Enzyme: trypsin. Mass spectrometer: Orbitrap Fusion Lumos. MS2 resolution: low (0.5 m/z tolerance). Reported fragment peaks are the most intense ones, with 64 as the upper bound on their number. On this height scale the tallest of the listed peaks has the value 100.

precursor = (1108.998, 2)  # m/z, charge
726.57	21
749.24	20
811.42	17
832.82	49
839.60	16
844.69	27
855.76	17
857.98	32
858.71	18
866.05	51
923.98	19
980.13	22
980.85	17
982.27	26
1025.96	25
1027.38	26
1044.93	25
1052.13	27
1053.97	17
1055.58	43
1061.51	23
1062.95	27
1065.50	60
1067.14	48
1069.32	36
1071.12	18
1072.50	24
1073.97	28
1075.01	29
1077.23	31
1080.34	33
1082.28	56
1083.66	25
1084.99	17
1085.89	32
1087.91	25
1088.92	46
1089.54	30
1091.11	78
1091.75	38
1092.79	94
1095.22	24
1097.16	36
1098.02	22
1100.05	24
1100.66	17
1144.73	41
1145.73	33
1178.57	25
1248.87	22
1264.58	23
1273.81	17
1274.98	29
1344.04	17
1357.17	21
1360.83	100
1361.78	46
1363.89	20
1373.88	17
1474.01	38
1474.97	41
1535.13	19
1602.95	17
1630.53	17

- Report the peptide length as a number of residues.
  The peptide has 20 residues.

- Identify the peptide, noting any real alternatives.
  EELDKEISEGQDMAAYSSSK - 0.99

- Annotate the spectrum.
  * 844.69 = y8
* 1087.91 = y10
* 1144.73 = y11
* 1273.81 = y12
* 1360.83 = y13
* 1474.01 = y14
* 1602.95 = y15
* 866.05 = y16^2
* 980.13 = y18^2
* 1044.93 = y19^2
* 1373.88 = b12
* 726.57 = b6-H2O
* 839.60 = b7-H2O
* 1055.58 = b9-H2O
* 1100.05 = precursor-H2O^2
* 1145.73 = y11 iso1
* 1361.78 = y13 iso1
* 1474.97 = y14 iso1

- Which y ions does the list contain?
  y8, y10, y11, y12, y13, y14, y15, y16, y18 and y19.